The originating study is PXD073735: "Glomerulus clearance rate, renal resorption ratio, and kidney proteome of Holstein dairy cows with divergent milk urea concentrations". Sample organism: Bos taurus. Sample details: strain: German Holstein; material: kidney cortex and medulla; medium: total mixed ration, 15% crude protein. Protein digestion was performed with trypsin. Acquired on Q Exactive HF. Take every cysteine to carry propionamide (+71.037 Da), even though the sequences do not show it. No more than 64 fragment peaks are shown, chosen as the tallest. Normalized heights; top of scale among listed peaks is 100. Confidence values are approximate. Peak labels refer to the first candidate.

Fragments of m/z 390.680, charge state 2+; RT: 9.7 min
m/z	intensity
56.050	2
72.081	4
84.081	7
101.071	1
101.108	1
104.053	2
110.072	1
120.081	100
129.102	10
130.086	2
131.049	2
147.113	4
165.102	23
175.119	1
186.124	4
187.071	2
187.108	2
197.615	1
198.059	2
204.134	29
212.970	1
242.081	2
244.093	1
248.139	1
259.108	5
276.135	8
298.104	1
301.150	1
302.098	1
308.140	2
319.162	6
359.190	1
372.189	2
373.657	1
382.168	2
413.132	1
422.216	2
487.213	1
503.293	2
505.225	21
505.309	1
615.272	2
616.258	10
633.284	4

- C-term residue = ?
  The residue is lysine (K).

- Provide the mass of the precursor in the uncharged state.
  Using (m/z − 1.00728) × 2, the mass is 779.345 Da.

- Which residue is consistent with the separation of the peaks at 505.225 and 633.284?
  The gap equals 128.059 and corresponds to glutamine (Q), which has a residue mass of 128.059.

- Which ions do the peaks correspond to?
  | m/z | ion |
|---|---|
| 147.113 | y1 +K |
| 204.134 | y2 +G |
| 319.162 | y3 +D |
| 505.225 | y5 +DA |
| 633.284 | y6 +Q |
| 276.135 | b2 +FQ |
| 129.102 | y1-H2O |
| 130.086 | y1-NH3 |
| 186.124 | y2-H2O |
| 187.108 | y2-NH3 |
| 301.150 | y3-H2O |
| 372.189 | y4-H2O |
| 487.213 | y5-H2O |
| 615.272 | y6-H2O |
| 616.258 | y6-NH3 |
| 308.140 | y6-H2O^2 |
| 259.108 | b2-NH3 |
| 248.139 | a2 |
| 382.168 | prec-NH3^2 |
| 187.071 | int. DA |
| 244.093 | int. QD |
| 302.098 | int. DAD |
| 84.081 | Imm-K-NH3 |
| 101.071 | Imm-Q |
| 101.108 | Imm-K |
| 120.081 | Imm-F |

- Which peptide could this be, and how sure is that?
  FQDADGK
Posterior probability: 0.99

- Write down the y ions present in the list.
  y1, y2, y3, y5 and y6.

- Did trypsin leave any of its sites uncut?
  Zero missed sites.